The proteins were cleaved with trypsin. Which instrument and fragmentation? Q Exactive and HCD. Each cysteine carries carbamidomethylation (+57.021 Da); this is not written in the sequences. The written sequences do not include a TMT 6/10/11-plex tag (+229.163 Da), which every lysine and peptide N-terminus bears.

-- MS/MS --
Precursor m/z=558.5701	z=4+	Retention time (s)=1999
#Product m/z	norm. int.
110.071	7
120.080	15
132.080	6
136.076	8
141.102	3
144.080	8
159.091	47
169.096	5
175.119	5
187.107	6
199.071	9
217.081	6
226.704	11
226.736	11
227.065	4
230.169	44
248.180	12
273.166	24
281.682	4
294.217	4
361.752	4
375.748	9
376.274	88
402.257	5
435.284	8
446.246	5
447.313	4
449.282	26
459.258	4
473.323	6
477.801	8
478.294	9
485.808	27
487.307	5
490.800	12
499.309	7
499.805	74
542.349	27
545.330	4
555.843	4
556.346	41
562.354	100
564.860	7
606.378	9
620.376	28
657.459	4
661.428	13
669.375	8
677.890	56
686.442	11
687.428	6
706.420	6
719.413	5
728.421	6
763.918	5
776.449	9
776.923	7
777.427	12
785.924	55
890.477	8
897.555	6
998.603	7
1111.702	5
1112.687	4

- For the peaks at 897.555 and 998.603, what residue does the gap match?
  They sit 101.048 apart, and that matches threonine (T) (residue mass 101.048).

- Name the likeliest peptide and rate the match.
  KYFTIQDTDVWK - confident, 99%

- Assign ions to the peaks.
  m/z 376.27: y1
m/z 562.35: y2
m/z 281.68: y2^2
m/z 661.43: y3
m/z 776.45: y4
m/z 294.22: b1^2
m/z 375.75: b2^2
m/z 897.56: b3
m/z 449.28: b3^2
m/z 998.60: b4
m/z 499.81: b4^2
m/z 556.35: b5^2
m/z 620.38: b6^2
m/z 677.89: b7^2
m/z 728.42: b8^2
m/z 785.92: b9^2
m/z 545.33: y2-17
m/z 273.17: y2-17^2
m/z 490.80: b4-18^2
m/z 669.38: b7-17^2
m/z 719.41: b8-18^2
m/z 776.92: b9-18^2
m/z 199.07: internal DT-18
m/z 217.08: internal DT
m/z 120.08: imm. F
m/z 136.08: imm. Y
m/z 159.09: imm. W
m/z 230.17: intact tag
m/z 777.43: b9-18^2+i

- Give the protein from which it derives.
  MATH domain-containing protein (At3g20370, A0A384KW99), residues 168 to 179.